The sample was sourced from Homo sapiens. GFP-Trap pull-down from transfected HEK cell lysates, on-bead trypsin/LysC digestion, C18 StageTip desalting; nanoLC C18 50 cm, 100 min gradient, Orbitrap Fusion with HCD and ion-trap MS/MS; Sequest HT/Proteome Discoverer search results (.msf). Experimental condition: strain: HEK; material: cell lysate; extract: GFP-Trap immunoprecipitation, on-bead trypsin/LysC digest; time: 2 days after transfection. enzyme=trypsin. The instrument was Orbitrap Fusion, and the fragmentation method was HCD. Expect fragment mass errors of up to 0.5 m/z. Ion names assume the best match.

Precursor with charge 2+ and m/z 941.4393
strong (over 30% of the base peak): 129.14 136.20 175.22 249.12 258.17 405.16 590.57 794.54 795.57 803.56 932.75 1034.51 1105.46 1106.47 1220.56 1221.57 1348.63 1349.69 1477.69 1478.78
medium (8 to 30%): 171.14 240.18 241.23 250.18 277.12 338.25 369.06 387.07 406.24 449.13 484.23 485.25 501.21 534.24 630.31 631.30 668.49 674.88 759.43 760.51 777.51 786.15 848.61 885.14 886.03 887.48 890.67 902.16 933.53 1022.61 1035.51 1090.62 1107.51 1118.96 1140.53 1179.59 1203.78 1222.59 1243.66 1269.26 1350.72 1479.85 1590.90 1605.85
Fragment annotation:
136.20 imm Y
175.22 y1
249.12 a2
277.12 b2
338.25 y2
387.07 b3-H2O
405.16 b3
406.24 b3 iso1
484.23 y3-NH3
501.21 y3
534.24 b4
630.31 y4
674.88 y10^2
759.43 y5 or b6-H2O
777.51 b6
803.56 y12^2
848.61 b7
885.14 y13^2
887.48 y6
932.75 prec-H2O^2
1034.51 y7
1035.51 y7 iso1
1105.46 y8
1106.47 y8 iso1
1220.56 y9
1221.57 y9 iso1
1348.63 y10
1349.69 y10 iso1
1477.69 y11
1478.78 y11 iso1
1605.85 y12
Plausible peptides: {"LYQEKDAFQEEYYR": "99%"}
Theoretical neutral mass: 1880.8581 Da
Error: +3.2 ppm
Source protein: 1-acyl-sn-glycerol-3-phosphate acyltransferase delta (AGPAT4, Q9NRZ5)
Protein positions: 277-290
Residues the ladder does not order: Q9-E10